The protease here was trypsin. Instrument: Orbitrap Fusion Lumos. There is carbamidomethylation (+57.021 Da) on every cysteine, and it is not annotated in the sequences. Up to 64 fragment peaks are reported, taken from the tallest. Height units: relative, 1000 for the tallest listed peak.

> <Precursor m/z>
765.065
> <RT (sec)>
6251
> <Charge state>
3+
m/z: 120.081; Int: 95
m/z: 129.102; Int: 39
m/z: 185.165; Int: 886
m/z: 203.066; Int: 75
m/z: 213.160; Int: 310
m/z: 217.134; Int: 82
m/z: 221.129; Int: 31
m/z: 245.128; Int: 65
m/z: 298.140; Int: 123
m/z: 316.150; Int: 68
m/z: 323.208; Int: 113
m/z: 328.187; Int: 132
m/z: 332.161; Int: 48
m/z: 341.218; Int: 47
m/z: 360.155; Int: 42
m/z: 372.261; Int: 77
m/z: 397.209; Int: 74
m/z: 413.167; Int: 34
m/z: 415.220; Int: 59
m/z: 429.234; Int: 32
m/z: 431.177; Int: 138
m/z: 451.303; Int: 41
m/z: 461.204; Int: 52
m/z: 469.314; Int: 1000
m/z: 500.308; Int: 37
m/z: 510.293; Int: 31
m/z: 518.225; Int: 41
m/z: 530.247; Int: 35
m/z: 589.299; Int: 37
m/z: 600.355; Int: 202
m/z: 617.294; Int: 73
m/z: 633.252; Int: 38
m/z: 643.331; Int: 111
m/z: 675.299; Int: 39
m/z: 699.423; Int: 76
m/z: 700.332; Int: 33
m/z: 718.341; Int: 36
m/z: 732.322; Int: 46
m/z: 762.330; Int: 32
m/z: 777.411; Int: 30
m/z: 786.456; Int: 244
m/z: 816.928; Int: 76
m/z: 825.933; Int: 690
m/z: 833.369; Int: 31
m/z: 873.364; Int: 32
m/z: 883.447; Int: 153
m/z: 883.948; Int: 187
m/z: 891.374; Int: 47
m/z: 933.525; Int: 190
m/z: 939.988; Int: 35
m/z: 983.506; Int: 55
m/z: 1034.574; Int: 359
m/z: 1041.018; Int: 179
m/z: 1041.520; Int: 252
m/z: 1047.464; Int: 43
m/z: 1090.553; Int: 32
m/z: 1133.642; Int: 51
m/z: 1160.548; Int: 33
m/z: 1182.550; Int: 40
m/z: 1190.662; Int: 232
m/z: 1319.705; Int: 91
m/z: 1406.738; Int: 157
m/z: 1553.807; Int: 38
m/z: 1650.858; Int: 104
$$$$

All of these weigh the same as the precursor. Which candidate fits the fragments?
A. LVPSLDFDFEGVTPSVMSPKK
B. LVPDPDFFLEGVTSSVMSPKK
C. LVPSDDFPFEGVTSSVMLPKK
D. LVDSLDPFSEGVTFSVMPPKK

D. Per candidate, the matched b and y ions number 5 for A, 4 for B, 4 for C and 25 for D.

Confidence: secure
Peak identities:
120.081 → Imm-F
129.102 → y1-H2O
185.165 → a2
203.066 → int(DS)
213.160 → b2
217.134 → int(PF-CO)
245.128 → int(PF)
298.140 → int(DSL-H2O)
316.150 → int(DSL)
323.208 → int(PPK)
328.187 → b3
332.161 → int(PFS)
360.155 → int(DPF)
372.261 → y3
397.209 → b4-H2O
415.220 → b4
431.177 → int(DSLD)
451.303 → y4-H2O
461.204 → int(PFSE)
469.314 → y4
510.293 → b5-H2O
518.225 → int(PFSEG)
600.355 → y5
617.294 → int(PFSEGV)
643.331 → b6
699.423 → y6
777.411 → y14^2
786.456 → y7
816.928 → y15-H2O^2
825.933 → y15^2
883.447 → y16^2
883.948 → y16^2 13C
933.525 → y8
939.988 → y17^2
983.506 → y18^2
1034.574 → y9
1041.018 → y19^2
1041.520 → y19^2 13C
1090.553 → y20^2
1133.642 → y10
1160.548 → b11
1190.662 → y11
1319.705 → y12
1406.738 → y13
1553.807 → y14
1650.858 → y15